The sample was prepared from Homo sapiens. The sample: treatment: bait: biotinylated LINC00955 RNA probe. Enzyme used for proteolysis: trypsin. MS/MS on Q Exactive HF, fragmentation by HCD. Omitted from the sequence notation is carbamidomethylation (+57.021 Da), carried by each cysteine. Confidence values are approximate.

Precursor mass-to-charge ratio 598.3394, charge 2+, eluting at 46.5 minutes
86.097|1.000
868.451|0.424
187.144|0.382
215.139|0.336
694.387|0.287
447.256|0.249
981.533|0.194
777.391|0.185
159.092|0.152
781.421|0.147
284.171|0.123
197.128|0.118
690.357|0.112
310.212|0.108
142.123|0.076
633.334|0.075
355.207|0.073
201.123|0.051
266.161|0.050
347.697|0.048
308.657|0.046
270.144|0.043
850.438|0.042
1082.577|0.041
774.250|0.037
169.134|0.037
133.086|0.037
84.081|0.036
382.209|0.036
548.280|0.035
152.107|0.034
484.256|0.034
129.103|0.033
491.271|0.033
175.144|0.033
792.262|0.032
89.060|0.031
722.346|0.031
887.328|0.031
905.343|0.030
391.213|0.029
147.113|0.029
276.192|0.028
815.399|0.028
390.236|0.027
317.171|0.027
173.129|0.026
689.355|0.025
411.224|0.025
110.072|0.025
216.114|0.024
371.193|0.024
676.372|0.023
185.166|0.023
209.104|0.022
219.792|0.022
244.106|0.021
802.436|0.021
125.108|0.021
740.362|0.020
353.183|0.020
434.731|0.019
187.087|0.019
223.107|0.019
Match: LTISSPLEAHK
Confidence: secure, 99%
Modifications: none; Protein match: Splicing factor 3B subunit 3 (SF3B3, Q15393); Residues: 152-162; Order taken from the database: P6-L7
Peak annotations: 84.081 -> imm K-NH3, 86.097 -> imm L/I, 110.072 -> imm H, 129.103 -> y1-H2O+, 147.113 -> y1+, 173.129 -> int. IS-CO, 187.144 -> a2+, 197.128 -> b2-H2O+, 201.123 -> int. IS, 209.104 -> int. AH, 215.139 -> b2+, 266.161 -> y2-H2O+, 284.171 -> y2+, 310.212 -> b3-H2O+, 347.697 -> y6++, 355.207 -> y3+, 382.209 -> y7-H2O++, 391.213 -> y7++, 411.224 -> int. PLEA, 434.731 -> y8++, 484.256 -> y4+, 491.271 -> y9++, 548.280 -> int. PLEAH, 676.372 -> y6-H2O+, 694.387 -> y6+, 781.421 -> y7+, 850.438 -> y8-H2O+, 868.451 -> y8+, 981.533 -> y9+, 1082.577 -> y10+